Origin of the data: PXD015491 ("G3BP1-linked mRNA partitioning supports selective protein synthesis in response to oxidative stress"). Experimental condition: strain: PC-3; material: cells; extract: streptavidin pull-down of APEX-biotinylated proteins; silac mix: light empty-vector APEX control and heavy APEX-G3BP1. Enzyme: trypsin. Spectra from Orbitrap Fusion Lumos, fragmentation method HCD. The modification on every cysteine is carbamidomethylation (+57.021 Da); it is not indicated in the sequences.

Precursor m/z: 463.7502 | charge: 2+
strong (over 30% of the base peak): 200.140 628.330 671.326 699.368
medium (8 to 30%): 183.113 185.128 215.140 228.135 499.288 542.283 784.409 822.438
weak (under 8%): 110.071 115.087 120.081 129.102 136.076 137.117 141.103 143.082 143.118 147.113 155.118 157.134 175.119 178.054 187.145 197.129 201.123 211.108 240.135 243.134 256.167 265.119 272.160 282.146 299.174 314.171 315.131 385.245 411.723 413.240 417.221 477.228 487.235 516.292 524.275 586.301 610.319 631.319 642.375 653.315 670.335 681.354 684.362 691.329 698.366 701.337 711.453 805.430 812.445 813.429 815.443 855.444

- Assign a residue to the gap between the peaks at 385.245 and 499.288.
  Difference 114.043, in line with asparagine (N) (residue mass 114.043).

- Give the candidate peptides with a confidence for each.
  NLAENISR(+10.01) (prob. 99%)

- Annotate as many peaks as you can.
  183.11 (IS-18 internal); 185.13 (y1); 200.14 (a2); 201.12 (IS internal); 211.11 (b2-17); 228.14 (b2); 272.16 (y2); 282.15 (b3-17); 299.17 (b3); 314.17 (LAE internal); 315.13 (AEN internal); 385.25 (y3); 499.29 (y4); 610.32 (y5-18); 628.33 (y5); 681.35 (y6-18); 699.37 (y6); 812.45 (y7)